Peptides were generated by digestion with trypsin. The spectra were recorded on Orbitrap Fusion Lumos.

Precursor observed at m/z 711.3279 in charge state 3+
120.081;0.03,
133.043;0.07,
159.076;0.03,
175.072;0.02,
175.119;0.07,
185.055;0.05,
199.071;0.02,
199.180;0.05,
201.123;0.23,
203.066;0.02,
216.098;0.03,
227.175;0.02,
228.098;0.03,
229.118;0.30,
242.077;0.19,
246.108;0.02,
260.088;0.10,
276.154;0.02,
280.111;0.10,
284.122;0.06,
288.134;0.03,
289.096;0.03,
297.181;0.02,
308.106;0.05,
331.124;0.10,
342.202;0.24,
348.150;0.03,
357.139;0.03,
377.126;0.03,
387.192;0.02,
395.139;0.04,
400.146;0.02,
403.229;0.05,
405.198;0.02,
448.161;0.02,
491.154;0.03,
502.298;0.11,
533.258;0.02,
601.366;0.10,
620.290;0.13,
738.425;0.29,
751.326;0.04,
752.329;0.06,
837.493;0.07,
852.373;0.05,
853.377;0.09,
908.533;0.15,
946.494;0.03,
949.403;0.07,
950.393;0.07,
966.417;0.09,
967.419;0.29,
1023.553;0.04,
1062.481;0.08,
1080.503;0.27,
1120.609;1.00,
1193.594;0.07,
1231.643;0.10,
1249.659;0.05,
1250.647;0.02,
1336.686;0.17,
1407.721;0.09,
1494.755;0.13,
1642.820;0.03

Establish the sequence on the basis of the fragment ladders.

Precursor at m/z 711.3279 and 3+, hence neutral mass 2130.962 Da.

For the y series, read from the C-terminus and start from water plus a proton (19.018):
y1 175.119: +156.101 = R
y3 403.229: +228.110 = possibly D + L/I, or E + V, or M + P (order not shown)
y4 502.298: +99.069 = V
y5 601.366: +99.068 = V
y6 738.425: +137.059 = H
y7 837.493: +99.068 = V
y8 908.533: +71.040 = A
y9 1023.553: +115.020 = D
y10 1120.609: +97.056 = P
y11 1249.659: +129.050 = E
y12 1336.686: +87.027 = S
y13 1407.721: +71.035 = A
y14 1494.755: +87.034 = S
The whole peptide (MH+) lies 637.21 above the last y ion, matching a stretch that the mass alone does not identify

b series | from N-terminus | start H+ (1.007):
b2 203.066: +202.059 = possibly A + M, or D + S (order not shown)
b3 260.088: +57.022 = G
b4 331.124: +71.036 = A
b5 491.154: +160.030 = C(+57.02)

Between the cleavages of b 491.154 and y 1494.755, by the precursor mass: 147.07 = F

These singly charged ions give only part of the sequence: <202.059>GAC[Carbamidomethyl]FSASEPDAVHVV<228.110>R.

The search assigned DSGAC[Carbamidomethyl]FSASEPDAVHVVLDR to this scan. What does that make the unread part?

202.059 Da is DS, whose residues add up to 202.059.
228.110 Da is LD, whose residues add up to 228.111.
The whole peptide comes to 2130.964 Da, against 2130.962 measured.

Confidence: 0.99
Peak annotations:
- imm. F, 120.081
- imm. C(cam), 133.043
- SA internal, 159.076
- a2, 175.072
- y1, 175.119
- b2-H2O, 185.055
- LD-CO internal, 201.123
- b2, 203.066
- SGA internal, 216.098
- SAS-H2O internal, 228.098
- LD internal, 229.118
- b3-H2O, 242.077
- SAS internal, 246.108
- b3, 260.088
- C[Carbamidomethyl]F-CO internal, 280.111
- PDA internal, 284.122
- GAC[Carbamidomethyl] internal, 289.096
- C[Carbamidomethyl]F internal, 308.106
- b4, 331.124
- C[Carbamidomethyl]FS-H2O internal, 377.126
- C[Carbamidomethyl]FS internal, 395.139
- y3, 403.229
- b5, 491.154
- y4, 502.298
- y5, 601.366
- y6, 738.425
- y7, 837.493
- y8, 908.533
- y9, 1023.553
- y10, 1120.609
- y11-H2O, 1231.643
- y11, 1249.659
- y12, 1336.686
- y13, 1407.721
- y14, 1494.755